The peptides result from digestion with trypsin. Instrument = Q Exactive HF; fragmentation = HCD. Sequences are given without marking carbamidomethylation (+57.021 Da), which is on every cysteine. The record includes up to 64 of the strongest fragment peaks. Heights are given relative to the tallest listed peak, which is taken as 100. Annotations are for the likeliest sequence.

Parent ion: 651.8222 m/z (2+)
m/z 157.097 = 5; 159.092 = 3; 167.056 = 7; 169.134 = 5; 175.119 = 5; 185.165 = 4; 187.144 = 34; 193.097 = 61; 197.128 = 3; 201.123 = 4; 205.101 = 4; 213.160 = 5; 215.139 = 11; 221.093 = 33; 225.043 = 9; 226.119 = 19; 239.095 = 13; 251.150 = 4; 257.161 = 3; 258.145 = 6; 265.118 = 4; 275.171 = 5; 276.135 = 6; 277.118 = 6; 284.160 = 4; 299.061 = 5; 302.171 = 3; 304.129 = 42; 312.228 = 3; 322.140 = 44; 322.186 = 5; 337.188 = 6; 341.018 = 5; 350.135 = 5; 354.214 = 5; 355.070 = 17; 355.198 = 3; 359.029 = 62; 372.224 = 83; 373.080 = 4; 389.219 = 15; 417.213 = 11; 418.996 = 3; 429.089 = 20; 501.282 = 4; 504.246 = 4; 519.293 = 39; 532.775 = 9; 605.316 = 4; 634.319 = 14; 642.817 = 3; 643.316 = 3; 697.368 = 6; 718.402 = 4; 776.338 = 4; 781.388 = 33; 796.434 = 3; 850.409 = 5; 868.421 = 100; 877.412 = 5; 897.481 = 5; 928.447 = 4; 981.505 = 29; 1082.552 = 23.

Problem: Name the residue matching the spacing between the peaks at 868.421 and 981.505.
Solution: A difference of 113.084 is observed; it matches leucine or isoleucine (L/I), residue mass 113.084.

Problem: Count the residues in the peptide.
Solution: 11 residues long.

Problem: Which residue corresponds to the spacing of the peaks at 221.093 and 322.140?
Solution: With a residue mass of 101.048, threonine (T) matches the gap of 101.047.

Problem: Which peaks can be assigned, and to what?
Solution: y2 (275.171), y3 (372.224), y4 (519.293), y5 (634.319), y6 (781.388), y7 (868.421), y8 (981.505), y9 (1082.552), b2 (221.093), b3 (322.140), y2-H2O (257.161), y2-NH3 (258.145), y3-H2O (354.214), y3-NH3 (355.198), y4-H2O (501.282), y7-H2O (850.409), y9-H2O(2+) (532.775), b3-H2O (304.129), b4-H2O (417.213), b5-H2O (504.246), a2 (193.097), parent-H2O(2+) (642.817), int. TL-CO (187.144), int. TL-H2O (197.128), int. LS (201.123), int. TL (215.139), int. PQ (226.119), int. YT (265.118), int. TLS-H2O (284.160), int. TLS (302.171), int. SFD (350.135), parent-H2O(2+) isotope (643.316)

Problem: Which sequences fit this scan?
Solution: GYTLSFDFPQK (confidence 99%)

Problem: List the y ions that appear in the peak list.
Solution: y2, y3, y4, y5, y6, y7, y8 and y9.

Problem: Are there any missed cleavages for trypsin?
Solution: No missed sites.

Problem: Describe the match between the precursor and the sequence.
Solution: Compared with the calculated m/z (651.8219), the error amounts to +0.5 ppm.

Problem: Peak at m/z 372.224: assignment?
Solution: That peak, m/z 372.224, is y3: the last 3 residues (PQK), charge 1+.